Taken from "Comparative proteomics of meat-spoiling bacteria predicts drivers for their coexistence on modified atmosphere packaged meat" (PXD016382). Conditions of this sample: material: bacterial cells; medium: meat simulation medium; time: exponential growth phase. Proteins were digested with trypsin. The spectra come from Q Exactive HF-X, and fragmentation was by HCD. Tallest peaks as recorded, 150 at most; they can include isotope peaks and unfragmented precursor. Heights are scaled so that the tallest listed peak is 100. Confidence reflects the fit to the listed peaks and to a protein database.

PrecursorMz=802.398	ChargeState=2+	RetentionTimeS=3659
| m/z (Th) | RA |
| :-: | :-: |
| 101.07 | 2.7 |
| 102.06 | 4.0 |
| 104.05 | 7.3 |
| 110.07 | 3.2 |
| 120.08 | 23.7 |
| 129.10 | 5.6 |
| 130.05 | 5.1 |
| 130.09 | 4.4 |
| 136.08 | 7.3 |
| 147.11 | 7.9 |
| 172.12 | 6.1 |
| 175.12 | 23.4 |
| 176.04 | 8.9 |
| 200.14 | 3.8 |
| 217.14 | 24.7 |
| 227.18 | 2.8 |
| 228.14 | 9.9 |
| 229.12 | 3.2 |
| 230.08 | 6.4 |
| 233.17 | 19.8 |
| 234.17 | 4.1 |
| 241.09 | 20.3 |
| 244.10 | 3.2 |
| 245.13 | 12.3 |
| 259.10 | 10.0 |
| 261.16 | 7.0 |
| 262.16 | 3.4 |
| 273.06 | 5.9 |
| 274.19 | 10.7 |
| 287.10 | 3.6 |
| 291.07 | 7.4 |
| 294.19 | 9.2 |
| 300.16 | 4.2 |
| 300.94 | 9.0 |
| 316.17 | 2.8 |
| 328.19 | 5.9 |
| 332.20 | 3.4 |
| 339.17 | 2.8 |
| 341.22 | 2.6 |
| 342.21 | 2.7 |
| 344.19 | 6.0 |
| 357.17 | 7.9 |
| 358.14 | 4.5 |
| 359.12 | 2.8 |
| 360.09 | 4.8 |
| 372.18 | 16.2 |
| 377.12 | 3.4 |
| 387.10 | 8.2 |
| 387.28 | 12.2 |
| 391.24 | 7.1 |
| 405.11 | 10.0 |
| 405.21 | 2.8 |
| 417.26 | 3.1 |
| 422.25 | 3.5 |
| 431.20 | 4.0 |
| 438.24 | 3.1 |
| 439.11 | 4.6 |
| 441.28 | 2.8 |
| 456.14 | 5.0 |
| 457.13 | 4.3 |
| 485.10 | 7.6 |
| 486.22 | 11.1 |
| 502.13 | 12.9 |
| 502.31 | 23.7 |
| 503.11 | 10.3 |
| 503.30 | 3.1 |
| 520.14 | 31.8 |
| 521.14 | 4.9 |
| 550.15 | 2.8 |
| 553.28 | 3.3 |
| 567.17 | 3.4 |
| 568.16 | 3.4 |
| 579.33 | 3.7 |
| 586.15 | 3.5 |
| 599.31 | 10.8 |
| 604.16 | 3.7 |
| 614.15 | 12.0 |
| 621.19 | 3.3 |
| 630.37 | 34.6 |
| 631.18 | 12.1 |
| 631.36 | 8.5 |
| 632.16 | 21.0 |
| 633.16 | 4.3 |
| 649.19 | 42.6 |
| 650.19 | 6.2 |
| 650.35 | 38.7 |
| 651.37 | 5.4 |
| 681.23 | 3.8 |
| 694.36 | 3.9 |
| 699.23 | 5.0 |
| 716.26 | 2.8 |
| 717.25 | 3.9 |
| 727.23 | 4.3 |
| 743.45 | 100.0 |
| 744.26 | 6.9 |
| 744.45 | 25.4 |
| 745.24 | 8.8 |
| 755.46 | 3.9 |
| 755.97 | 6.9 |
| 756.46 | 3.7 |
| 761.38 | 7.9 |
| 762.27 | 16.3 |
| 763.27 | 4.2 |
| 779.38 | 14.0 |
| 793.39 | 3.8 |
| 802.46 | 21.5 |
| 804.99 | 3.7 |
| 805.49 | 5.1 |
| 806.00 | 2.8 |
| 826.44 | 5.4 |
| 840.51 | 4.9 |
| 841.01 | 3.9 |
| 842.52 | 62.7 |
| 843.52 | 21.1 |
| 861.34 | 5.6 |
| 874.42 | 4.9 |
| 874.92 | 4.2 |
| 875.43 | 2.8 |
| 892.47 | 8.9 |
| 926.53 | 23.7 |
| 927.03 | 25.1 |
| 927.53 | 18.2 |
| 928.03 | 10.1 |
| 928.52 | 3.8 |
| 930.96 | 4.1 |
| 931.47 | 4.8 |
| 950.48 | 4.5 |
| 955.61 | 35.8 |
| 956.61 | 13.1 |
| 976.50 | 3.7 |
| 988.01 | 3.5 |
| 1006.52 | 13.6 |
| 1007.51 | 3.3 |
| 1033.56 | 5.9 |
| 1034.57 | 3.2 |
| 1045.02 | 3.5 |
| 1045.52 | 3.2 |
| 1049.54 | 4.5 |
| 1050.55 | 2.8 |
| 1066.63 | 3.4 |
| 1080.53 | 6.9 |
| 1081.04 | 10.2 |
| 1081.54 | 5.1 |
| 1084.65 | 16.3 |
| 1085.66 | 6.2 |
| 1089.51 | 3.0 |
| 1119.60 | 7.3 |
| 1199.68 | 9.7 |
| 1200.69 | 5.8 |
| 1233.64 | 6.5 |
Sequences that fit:
  (fo)-M(ox)DNDELVLQDLVR	0.45
Assignments:
y6+ 743.45
y7+ 842.52
b5+ 649.19
y8+ 955.61
y5+ 630.37
b4+ 520.14
y6+ isotope 744.45
y4+ 502.31
y1+ 175.12
y7+ isotope 843.52
b5-NH3+ 632.16
b6+ 762.27
y9+ 1084.65
y8+ isotope 956.61
b4-H2O+ 502.13
y3+ 387.28
b5-H2O+ 631.18
y2+ 274.19
b4-NH3+ 503.11
b3+ 405.11
y10+ 1199.68
b1+ 176.04
b6-NH3+ 745.24
y5+ isotope 631.36
b3-H2O+ 387.10
b2+ 291.07
immonium M 104.05
b6-H2O+ 744.26
internal DN 230.08
b5+ isotope 650.19
y9+ isotope 1085.66
b2-H2O+ 273.06
internal DLV 328.19
y10+ isotope 1200.69
b7+ 861.34
b4-CH4SO+ 456.14
b4+ isotope 521.14
b5-NH3+ isotope 633.16
b6+ isotope 763.27
immonium E 102.06
prec-H2O++ 793.39
y9-H2O+ 1066.63
a3+ 377.12
a5+ 621.19
internal DL 229.12
internal QD 244.10
y4+ isotope 503.30
internal NDE 359.12
internal ELV 342.21
immonium Q 101.07
internal VLQ 341.22